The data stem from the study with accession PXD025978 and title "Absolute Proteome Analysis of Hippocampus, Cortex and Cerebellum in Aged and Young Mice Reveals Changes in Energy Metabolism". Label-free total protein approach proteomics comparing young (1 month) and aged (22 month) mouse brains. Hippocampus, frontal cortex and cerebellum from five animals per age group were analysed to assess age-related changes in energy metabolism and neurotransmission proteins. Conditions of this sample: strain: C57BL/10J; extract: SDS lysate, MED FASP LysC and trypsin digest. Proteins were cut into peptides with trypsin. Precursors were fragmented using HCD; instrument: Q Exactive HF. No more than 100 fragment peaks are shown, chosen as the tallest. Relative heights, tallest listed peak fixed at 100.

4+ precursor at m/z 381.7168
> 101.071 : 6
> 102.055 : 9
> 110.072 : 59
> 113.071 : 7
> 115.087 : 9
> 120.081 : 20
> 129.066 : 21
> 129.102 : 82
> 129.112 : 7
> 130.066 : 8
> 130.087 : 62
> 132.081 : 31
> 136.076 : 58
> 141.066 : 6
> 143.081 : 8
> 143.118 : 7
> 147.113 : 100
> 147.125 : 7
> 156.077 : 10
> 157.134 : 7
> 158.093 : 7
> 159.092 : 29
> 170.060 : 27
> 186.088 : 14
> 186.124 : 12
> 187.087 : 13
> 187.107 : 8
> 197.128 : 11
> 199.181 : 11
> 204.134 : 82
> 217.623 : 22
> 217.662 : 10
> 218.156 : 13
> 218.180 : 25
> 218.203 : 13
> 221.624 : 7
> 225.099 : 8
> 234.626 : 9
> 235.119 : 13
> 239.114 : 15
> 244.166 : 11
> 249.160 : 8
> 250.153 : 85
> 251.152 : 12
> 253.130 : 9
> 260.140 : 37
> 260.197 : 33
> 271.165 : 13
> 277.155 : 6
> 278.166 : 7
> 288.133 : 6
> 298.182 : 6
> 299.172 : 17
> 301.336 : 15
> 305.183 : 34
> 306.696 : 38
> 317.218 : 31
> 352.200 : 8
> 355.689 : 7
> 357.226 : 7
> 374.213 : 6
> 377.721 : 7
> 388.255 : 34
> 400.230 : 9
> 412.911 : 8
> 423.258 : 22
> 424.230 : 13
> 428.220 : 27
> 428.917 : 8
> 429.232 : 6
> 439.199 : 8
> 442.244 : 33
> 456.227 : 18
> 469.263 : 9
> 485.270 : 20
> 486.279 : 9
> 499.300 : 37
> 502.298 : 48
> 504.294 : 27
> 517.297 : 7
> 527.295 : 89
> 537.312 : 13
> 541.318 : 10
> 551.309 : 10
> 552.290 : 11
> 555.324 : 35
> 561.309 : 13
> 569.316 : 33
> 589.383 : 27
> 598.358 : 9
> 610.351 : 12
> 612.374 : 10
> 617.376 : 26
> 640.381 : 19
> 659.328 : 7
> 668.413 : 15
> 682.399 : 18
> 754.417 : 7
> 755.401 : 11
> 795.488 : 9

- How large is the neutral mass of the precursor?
  1522.838 Da, calculated as (m/z − 1.00728) × 4.

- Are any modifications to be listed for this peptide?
  No modifications to list.

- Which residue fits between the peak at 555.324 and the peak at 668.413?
  Observed difference: 113.089. Matching residue: leucine or isoleucine (L/I). Residue mass: 113.084.

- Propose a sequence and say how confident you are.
  TWQRNGLILHTGK (prob. 99%)

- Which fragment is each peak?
  147.113	y1
129.102	y1-H2O
204.134	y2
130.087	y1-NH3
110.072	imm(H)
260.140	a2
555.324	y5
305.183	y3
442.244	y4
159.092	imm(W)
485.270	b8++
668.413	y6
537.312	y5-H2O
424.230	y4-H2O
610.351	y11-NH3++
186.124	y2-H2O
412.911	y11+++
352.200	int LHT
187.107	y2-NH3
278.166	y5++
129.112	imm(R)
221.624	y4++
101.071	imm(Q)
288.133	b2
Probably co-isolated: AAREVLNALGK/3 at m/z 381.23, with b2 143.081, y3 317.218, y4 388.255, y5 502.298, b5 527.295, b6 640.381, b7 754.417